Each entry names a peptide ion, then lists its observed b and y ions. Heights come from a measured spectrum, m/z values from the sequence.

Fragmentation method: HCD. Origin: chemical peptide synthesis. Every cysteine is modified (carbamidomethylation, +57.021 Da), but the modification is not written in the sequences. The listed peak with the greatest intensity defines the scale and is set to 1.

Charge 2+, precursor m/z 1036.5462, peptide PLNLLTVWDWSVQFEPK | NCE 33
(147.113,0.09) = y1
(211.144,0.29) = b2
(244.166,0.15) = y2
(325.187,1.00) = b3
(438.271,0.70) = b4
(551.355,0.11) = b5
(648.335,0.10) = y5
(1020.515,0.12) = y8
(1321.621,0.40) = y10
(1420.690,0.09) = y11
(1521.737,0.28) = y12

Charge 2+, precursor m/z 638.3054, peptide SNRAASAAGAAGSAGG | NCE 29
(133.061,0.12) = y2
(202.082,0.01) = b2
(204.098,0.35) = y3
(291.130,0.13) = y4
(348.151,0.23) = y5
(358.183,0.10) = b3
(365.186,0.02) = b8^2
(393.696,0.29) = b9^2
(419.188,0.26) = y6
(429.215,1.00) = b10^2
(429.220,1.00) = b4
(464.733,0.60) = b11^2
(490.226,0.05) = y7
(493.244,0.39) = b12^2
(500.258,0.24) = b5
(536.760,0.30) = b13^2
(547.247,0.12) = y8
(572.279,0.07) = b14^2
(587.290,0.10) = b6
(600.789,0.07) = b15^2
(618.284,0.07) = y9
(658.327,0.22) = b7
(689.321,0.02) = y10
(729.364,0.38) = b8
(776.353,0.02) = y11
(786.385,0.27) = b9
(847.390,0.01) = y12
(857.422,0.70) = b10
(928.460,0.50) = b11
(985.481,0.27) = b12
(1072.513,0.24) = b13
(1074.529,0.01) = y14
(1143.550,0.03) = b14

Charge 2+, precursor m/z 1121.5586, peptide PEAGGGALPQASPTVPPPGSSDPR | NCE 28
(175.119,0.02) = y1
(227.103,0.02) = b2
(272.172,0.69) = y2
(298.140,0.06) = b3
(355.161,0.02) = b4
(387.199,0.01) = y3
(412.183,0.01) = b5
(469.204,0.02) = b6
(474.231,0.01) = y4
(540.241,0.15) = b7
(561.263,0.01) = y5
(618.284,0.01) = y6
(653.325,0.34) = b8
(715.337,0.03) = y7
(750.378,0.02) = b9
(795.400,0.02) = y16^2
(812.390,0.08) = y8
(851.942,0.01) = y17^2
(878.437,0.04) = b10
(909.442,1.00) = y9
(949.474,0.07) = b11
(1008.511,0.03) = y10
(1036.506,0.12) = b12
(1109.559,0.01) = y11
(1133.559,0.01) = b13
(1206.611,0.13) = y12
(1234.606,0.02) = b14
(1293.643,0.07) = y13
(1333.675,0.28) = b15
(1364.680,0.04) = y14
(1430.727,0.01) = b16
(1492.739,0.01) = y15
(1589.792,0.24) = y16
(1702.876,0.02) = y17
(1970.945,0.01) = b22

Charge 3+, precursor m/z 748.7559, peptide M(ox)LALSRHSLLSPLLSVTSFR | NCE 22
(175.119,0.06) = y1
(261.127,0.11) = b2
(332.164,0.08) = b3
(456.740,0.09) = b8^2
(510.298,0.54) = y9^2
(513.282,0.25) = b9^2
(553.814,0.15) = y10^2
(569.824,0.62) = b10^2
(609.336,0.05) = y5
(613.340,1.00) = b11^2
(661.866,0.06) = b12^2
(696.367,0.36) = y6
(718.408,0.23) = b13^2
(774.950,0.35) = b14^2
(809.452,0.27) = y7
(818.466,0.08) = b15^2
(957.052,0.12) = y17^2
(992.571,0.09) = y18^2
(1019.588,0.62) = y9
(1106.620,0.29) = y10
(1225.672,0.15) = b11

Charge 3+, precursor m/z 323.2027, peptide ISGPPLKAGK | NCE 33
(147.113,0.13) = y1
(201.123,0.04) = b2
(204.134,0.11) = y2
(258.145,0.01) = b3
(275.171,0.25) = y3
(307.205,0.15) = y6^2
(355.198,0.01) = b4
(355.732,0.32) = y7^2
(384.242,0.03) = y8^2
(403.266,0.26) = y4
(427.758,0.02) = y9^2
(452.250,0.01) = b5
(516.350,0.14) = y5
(613.403,1.00) = y6
(710.456,0.13) = y7
(767.477,0.01) = y8

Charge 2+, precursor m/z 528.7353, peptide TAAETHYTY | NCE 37
(173.092,1.00) = b2
(182.081,0.23) = y1
(244.129,0.09) = b3
(283.129,0.11) = y2
(373.172,0.02) = b4
(387.674,0.01) = b7^2
(438.198,0.02) = b8^2
(446.192,0.02) = y3
(474.219,0.01) = b5
(583.251,0.12) = y4
(611.278,0.04) = b6
(684.299,0.06) = y5
(774.342,0.03) = b7
(813.341,0.03) = y6
(875.389,0.01) = b8
(884.378,0.09) = y7
(955.416,0.02) = y8

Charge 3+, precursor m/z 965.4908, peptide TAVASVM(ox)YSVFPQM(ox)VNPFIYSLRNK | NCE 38
(147.113,0.06) = y1
(173.092,1.00) = b2
(261.156,0.10) = y2
(272.160,0.50) = b3
(343.198,0.08) = b4
(417.257,0.07) = y3
(430.230,0.06) = b5
(529.298,0.04) = b6
(530.341,0.08) = y4
(617.373,0.26) = y5
(749.398,0.03) = y12^2
(780.436,0.52) = y6
(861.953,0.06) = y14^2
(893.520,0.21) = y7
(1040.589,0.10) = y8
(1137.641,0.70) = y9
(1251.684,0.33) = y10
(1350.753,0.17) = y11

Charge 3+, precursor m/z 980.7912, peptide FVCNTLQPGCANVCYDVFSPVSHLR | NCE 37
(175.119,0.32) = y1
(247.144,0.33) = b2
(288.203,0.17) = y2
(354.711,0.05) = y6^2
(407.175,0.32) = b3
(425.262,0.21) = y3
(512.294,0.42) = y4
(611.362,0.06) = y5
(622.265,0.11) = b5
(708.415,0.98) = y6
(735.349,0.06) = b6
(795.447,0.96) = y7
(863.408,0.05) = b7
(942.516,1.00) = y8
(1039.483,0.04) = y18^2
(1041.584,0.77) = y9
(1156.611,0.61) = y10
(1319.674,0.45) = y11
(1479.705,0.66) = y12
(1578.773,0.15) = y13
(1692.816,0.15) = y14

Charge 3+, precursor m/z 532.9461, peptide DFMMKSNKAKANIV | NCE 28
(118.086,0.26) = y1
(231.170,0.05) = y2
(263.103,0.33) = b2
(372.242,0.01) = y7^2
(394.143,0.12) = b3
(472.780,0.02) = y9^2
(525.184,0.02) = b4
(536.827,0.11) = y10^2
(544.345,0.04) = y5
(591.294,0.03) = b10^2
(602.348,0.34) = y11^2
(615.382,0.10) = y6
(626.812,0.03) = b11^2
(667.868,1.00) = y12^2
(683.834,0.23) = b12^2
(740.376,0.43) = b13^2
(743.477,0.02) = y7
(857.520,0.01) = y8
(944.552,0.03) = y9

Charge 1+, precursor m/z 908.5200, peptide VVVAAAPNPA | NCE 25
(187.108,0.21) = y2
(199.144,0.01) = b2
(298.213,0.02) = b3
(301.151,0.03) = y3
(369.250,0.04) = b4
(398.203,1.00) = y4
(440.287,0.18) = b5
(469.241,0.18) = y5
(511.324,0.37) = b6
(540.278,0.04) = y6
(608.377,0.02) = b7
(611.315,0.03) = y7
(710.383,0.02) = y8
(722.420,0.05) = b8
(819.472,0.01) = b9

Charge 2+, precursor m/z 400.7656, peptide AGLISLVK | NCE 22
(129.066,0.18) = b2
(147.113,0.11) = y1
(242.150,0.32) = b3
(246.181,0.07) = y2
(280.194,0.02) = y5^2
(336.736,0.32) = y6^2
(355.234,0.05) = b4
(359.265,0.04) = y3
(365.247,0.03) = y7^2
(442.266,0.01) = b5
(446.297,0.68) = y4
(555.350,0.01) = b6
(559.381,1.00) = y5
(654.419,0.01) = b7
(672.465,0.36) = y6
(729.487,0.60) = y7

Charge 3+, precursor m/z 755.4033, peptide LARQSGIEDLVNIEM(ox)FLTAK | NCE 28
(147.113,0.11) = y1
(185.128,0.07) = b2
(218.150,0.12) = y2
(319.198,0.33) = y3
(428.238,0.06) = b8^2
(432.282,0.07) = y4
(484.760,0.03) = y8^2
(485.751,1.00) = b9^2
(541.781,0.08) = y9^2
(542.293,0.52) = b10^2
(556.320,0.03) = b5
(579.350,0.08) = y5
(591.315,0.07) = y10^2
(591.828,0.19) = b11^2
(613.342,0.09) = b6
(648.849,0.19) = b12^2
(705.391,0.18) = b13^2
(843.430,0.03) = b15^2
(855.428,0.73) = y7
(968.512,0.28) = y8
(970.495,0.69) = b9
(1040.541,0.14) = y18^2
(1082.555,0.88) = y9
(1083.579,0.83) = b10
(1181.623,0.16) = y10
(1182.648,0.37) = b11
(1296.691,0.10) = b12

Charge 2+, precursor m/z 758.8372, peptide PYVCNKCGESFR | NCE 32
(175.119,0.66) = y1
(261.123,0.93) = b2
(360.192,0.19) = b3
(409.219,0.14) = y3
(579.245,0.24) = y9^2
(595.283,0.27) = y5
(628.779,0.40) = y10^2
(710.311,0.32) = y11^2
(755.314,0.53) = y6
(883.409,0.31) = y7
(997.452,0.34) = y8
(1157.483,1.00) = y9
(1256.551,0.50) = y10
(1419.614,0.20) = y11